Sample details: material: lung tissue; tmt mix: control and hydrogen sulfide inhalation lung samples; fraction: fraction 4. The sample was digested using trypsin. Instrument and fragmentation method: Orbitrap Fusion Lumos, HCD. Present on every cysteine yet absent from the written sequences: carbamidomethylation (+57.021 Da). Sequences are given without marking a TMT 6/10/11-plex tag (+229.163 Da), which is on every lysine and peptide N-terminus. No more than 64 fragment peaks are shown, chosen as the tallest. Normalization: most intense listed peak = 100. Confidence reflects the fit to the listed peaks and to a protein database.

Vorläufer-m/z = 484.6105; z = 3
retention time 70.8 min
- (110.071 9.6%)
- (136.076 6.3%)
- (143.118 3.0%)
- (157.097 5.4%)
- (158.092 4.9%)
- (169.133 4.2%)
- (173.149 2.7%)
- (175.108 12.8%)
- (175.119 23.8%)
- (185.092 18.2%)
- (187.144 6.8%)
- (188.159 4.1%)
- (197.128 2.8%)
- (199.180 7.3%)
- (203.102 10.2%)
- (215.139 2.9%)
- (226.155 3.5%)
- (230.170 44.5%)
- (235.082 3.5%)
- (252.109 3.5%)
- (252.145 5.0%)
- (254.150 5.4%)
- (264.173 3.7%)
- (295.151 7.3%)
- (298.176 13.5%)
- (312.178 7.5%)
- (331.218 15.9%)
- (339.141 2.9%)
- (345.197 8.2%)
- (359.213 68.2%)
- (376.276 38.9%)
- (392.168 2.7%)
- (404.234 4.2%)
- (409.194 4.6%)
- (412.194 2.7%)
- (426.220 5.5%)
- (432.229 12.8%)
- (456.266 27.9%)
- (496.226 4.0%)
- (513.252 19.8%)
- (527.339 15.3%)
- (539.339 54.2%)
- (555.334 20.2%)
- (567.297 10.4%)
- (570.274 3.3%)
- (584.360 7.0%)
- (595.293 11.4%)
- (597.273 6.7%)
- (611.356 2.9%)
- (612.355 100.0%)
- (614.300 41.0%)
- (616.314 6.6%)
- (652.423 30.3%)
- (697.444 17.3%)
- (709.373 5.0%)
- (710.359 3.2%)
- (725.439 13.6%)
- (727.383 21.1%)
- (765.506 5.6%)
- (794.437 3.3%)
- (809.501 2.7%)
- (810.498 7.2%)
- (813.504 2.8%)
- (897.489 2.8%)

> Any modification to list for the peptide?
No, none to report.

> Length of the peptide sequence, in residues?
The peptide has 11 residues.

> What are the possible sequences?
1. EPVGILTSNHR (prob. 0.99)

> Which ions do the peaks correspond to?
[(110.071, "immonium H"), (157.097, "internal VG"), (158.092, "y1-NH3+"), (169.133, "internal PV-CO"), (175.119, "y1+"), (187.144, "internal LT-CO"), (197.128, "internal PV"), (215.139, "internal LT"), (230.170, "whole tag"), (252.109, "internal NH"), (254.150, "internal PVG"), (295.151, "y2-NH3+"), (312.178, "y2+"), (331.218, "a1+"), (339.141, "internal SNH"), (359.213, "b1+"), (409.194, "y3-NH3+"), (426.220, "y3+"), (456.266, "b2+"), (496.226, "y4-NH3+"), (513.252, "y4+"), (527.339, "a3+"), (555.334, "b3+"), (584.360, "a4+"), (597.273, "y5-NH3+"), (612.355, "b4+"), (614.300, "y5+"), (697.444, "a5+"), (709.373, "y6-H2O+"), (710.359, "y6-NH3+"), (725.439, "b5+"), (727.383, "y6+"), (897.489, "y8+")]